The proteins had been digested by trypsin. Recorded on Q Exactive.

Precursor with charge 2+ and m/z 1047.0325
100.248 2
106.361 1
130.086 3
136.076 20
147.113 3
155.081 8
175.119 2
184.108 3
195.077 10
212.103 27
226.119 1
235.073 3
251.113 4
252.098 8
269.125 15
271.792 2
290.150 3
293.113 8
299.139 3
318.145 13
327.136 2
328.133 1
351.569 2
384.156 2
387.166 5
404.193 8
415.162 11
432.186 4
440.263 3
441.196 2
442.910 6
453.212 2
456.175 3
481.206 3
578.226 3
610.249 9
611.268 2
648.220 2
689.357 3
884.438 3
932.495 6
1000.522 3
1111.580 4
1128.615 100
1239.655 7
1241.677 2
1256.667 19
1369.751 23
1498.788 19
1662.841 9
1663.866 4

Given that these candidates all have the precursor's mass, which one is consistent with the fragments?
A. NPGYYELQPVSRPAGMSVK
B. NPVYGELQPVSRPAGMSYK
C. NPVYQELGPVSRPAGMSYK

A - NPGYYELQPVSRPAGMSVK. b and y ions matched: 10 for A, 2 for B and 2 for C.

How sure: very high
Labelled peaks: y1-NH3+ 130.086, imm. Y 136.076, y1+ 147.113, internal PG 155.081, a2+ 184.108, b2-NH3+ 195.077, b2+ 212.103, internal QP 226.119, b3-H2O+ 251.113, b3-NH3+ 252.098, b3+ 269.125, internal YE 293.113, internal PGY 318.145, internal GYY 384.156, a4+ 404.193, b4-NH3+ 415.162, b4+ 432.186, internal YYE 456.175, internal PGYY 481.206, b5-NH3+ 578.226, internal PGYYE 610.249, y7+ 689.357, y9+ 932.495, y11-NH3+ 1111.580, y11+ 1128.615, y12-NH3+ 1239.655, y12+ 1256.667, y13+ 1369.751, y14+ 1498.788